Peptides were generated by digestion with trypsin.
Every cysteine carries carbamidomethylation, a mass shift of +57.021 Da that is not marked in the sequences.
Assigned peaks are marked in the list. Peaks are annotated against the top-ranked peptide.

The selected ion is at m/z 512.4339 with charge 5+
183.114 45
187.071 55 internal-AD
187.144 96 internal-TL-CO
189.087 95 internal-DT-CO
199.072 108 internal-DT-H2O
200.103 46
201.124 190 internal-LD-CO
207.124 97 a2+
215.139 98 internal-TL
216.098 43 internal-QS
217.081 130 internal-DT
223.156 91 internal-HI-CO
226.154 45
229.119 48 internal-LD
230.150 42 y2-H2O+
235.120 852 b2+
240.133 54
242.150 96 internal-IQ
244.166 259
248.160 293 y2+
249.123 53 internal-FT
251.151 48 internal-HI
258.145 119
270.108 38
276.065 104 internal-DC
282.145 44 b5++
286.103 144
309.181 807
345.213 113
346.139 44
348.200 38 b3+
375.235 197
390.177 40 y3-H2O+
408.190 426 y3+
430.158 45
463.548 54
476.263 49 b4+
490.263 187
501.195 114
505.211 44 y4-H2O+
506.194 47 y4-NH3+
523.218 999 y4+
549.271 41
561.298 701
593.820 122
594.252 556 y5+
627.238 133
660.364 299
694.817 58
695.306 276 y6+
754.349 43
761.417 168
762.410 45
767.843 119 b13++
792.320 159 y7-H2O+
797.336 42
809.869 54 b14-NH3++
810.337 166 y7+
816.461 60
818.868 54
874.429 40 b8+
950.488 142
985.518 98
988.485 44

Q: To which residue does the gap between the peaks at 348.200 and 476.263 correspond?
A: The observed gap, 128.063, agrees with the residue mass of glutamine (Q), 128.059.

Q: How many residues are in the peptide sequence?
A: 22 residues long.

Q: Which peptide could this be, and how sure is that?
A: PHIQSSHSNHFDFTLDTADCTK (almost certain, 99%)

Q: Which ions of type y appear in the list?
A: y2, y3, y4, y5, y6 and y7.

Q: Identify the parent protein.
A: Protein VdlD (HG562_04505, A0A0L0PWI9, Helicobacter pylori), residues 2 to 23; number of other genes with the same peptide: 1.

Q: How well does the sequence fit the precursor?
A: The mass error is +1.5 ppm, as the calculated m/z is 512.4331.